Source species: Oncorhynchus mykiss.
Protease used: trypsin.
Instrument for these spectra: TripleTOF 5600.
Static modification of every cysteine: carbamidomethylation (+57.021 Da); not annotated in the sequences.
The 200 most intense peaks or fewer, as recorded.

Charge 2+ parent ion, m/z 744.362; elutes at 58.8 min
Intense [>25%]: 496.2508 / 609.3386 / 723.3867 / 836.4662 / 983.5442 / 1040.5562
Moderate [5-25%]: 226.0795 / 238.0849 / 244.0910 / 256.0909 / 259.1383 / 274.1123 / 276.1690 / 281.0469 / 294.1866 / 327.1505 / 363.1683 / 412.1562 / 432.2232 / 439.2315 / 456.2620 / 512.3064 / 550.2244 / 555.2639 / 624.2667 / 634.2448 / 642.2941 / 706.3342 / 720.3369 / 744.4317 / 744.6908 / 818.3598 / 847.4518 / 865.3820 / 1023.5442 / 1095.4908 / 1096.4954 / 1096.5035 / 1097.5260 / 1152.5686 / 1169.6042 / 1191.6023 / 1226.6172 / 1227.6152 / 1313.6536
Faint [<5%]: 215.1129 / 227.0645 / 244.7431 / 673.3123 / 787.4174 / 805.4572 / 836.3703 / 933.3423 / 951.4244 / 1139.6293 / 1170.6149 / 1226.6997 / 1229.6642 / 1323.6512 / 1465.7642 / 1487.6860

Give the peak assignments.
b3-18 244.09 | y2-17 259.14 | y2 276.17 | GFLN internal 432.22 | y3 439.23 | y4 496.25 | y5 609.34 | b7-18 634.24 | y6 723.39 | y7 836.47 | y8 983.54 | y9-17 1023.54 | y9 1040.56 | y10-17 1152.57 | y10 1169.60 | y10 13C 1170.61 | y11 1226.62 | y11 13C 1227.62 | y12 1313.65

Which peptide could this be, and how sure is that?
SSSGEGFLNLGYTR (confidence 99%)

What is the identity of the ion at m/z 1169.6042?
m/z 1169.6042 corresponds to y10, i.e. the last 10 residues (EGFLNLGYTR), charge 1+.

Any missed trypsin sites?
Missed sites: 0.

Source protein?
CKLF-like MARVEL transmembrane domain-containing protein 7 (CKLF7, C1BH32), residues 14 to 27.